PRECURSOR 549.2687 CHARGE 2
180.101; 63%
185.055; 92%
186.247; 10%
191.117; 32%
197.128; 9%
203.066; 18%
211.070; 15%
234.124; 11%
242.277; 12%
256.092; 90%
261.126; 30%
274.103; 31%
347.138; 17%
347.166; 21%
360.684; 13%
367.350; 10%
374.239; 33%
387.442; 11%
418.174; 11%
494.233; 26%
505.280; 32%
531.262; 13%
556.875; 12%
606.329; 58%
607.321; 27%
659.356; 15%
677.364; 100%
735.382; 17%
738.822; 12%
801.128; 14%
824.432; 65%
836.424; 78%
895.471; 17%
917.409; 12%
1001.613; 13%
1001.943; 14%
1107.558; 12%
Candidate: DSAFATMNLK, very high
Mods: none; Formula: C47H76N12O16S; Theoretical neutral mass: 1096.5223 Da; Precursor error: +0.5 ppm; Explained intensity: 54%; Backbone bonds with an ion: 6 of 9; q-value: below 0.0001; Organism: Chlorobaculum tepidum; Observed mass: 1096.523 Da
What each peak is: {"185.055": "b2-H2O", "203.066": "b2", "256.092": "b3-H2O", "274.103": "b3", "347.138": "TMN internal", "374.239": "y3", "418.174": "ATMN internal", "505.280": "y4", "606.329": "y5", "659.356": "y6-H2O", "677.364": "y6", "824.432": "y7", "895.471": "y8"}
Another precursor seems to contribute: LM[Oxidation]TQLFGDR, 2+, precursor 548.78. Ions: b2 261.126, y3 347.166, y4 494.233, y5 607.321, y6 735.382, y7 836.424

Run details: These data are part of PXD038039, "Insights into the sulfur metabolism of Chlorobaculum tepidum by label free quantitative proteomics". In terms of species, the sample is from Chlorobaculum tepidum TLS. Conditions of this sample: material: whole cell lysate; time: 20 hours post incubation. enzyme=trypsin. These are HCD spectra.